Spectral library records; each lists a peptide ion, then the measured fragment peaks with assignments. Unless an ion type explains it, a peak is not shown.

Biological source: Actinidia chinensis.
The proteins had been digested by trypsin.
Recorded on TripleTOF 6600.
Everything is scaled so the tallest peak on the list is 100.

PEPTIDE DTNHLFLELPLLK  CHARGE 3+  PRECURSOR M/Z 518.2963
712.470|100 (y6)
728.342|83 (b6)
470.335|66 (y4)
970.471|45 (b8)
583.424|38 (y5)
581.273|34 (b5)
841.426|32 (b7)
825.550|32 (y7)
668.903|14 (y11++)
120.081|8 (immonium F)
260.201|8 (y2)
413.277|8 (y7++)
421.217|8 (b7++)
972.618|8 (y8)
1083.546|8 (b9)
813.434|8 (a7)
710.324|6 (b6-H2O)
147.110|5 (y1)
243.136|5 (internal LE)
694.454|5 (y6-H2O)
823.420|5 (b7-H2O)
1319.760|1 (y11-NH3)
Certainty: confident, 99%

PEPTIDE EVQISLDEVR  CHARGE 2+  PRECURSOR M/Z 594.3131
718.368|100 (y6)
831.458|59 (y7)
339.167|42 (b3-H2O)
357.179|30 (b3)
959.515|23 (y8)
518.264|19 (y4)
631.340|19 (y5)
211.109|14 (b2-H2O)
452.247|11 (b4-H2O)
274.185|8 (y2)
102.055|6 (a1)
175.118|6 (y1)
941.512|6 (y8-H2O)
942.483|6 (y8-NH3)
995.497|4 (b9-H2O)
Certainty: probable, 90%